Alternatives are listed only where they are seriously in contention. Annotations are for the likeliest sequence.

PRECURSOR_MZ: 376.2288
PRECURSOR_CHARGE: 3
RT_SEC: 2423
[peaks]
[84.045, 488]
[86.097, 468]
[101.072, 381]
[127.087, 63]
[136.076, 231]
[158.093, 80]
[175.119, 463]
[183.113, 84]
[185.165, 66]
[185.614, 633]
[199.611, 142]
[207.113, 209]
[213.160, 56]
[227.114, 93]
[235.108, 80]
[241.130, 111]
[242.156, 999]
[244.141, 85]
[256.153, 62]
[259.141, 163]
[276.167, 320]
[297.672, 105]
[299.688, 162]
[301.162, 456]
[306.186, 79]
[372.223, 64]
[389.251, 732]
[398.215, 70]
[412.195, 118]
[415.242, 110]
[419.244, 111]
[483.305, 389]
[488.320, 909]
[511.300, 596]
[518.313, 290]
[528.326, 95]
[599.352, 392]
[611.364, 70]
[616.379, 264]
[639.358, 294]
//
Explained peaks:
84.045,immonium Q-NH3
86.097,immonium L/I
101.072,immonium Q
158.093,y1-NH3
175.119,y1
185.165,VL-CO internal
199.611,b4 2+
213.160,VL internal
227.114,b2-NH3
244.141,b2
256.153,b5 2+
259.141,y2-NH3
276.167,y2
299.688,y5-H2O 2+
301.162,b3
372.223,y3-NH3
389.251,y3
398.215,b4
483.305,a5
488.320,y4
511.300,b5
599.352,y5-NH3
611.364,a6
616.379,y5
639.358,b6
Possible peptides: {"SRGPIQVLTR": 0.99}
Precursor error: +2.4 ppm
Backbone bonds with an ion: 8 of 9
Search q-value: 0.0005
Order taken from the database: S1-R2

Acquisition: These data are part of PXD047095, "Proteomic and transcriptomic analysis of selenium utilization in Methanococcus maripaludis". Species sampled: Methanococcus maripaludis. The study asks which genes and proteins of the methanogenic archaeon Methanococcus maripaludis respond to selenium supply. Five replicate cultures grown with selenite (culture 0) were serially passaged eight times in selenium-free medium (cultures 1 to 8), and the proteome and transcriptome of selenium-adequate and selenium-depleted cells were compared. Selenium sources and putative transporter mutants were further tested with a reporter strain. Sample details: strain: JJ (DSM 2067); genome: CP026606; material: cells; medium: McSe medium. For digestion, trypsin was used. Mass spectrometer: Q Exactive. Fragmentation method: HCD.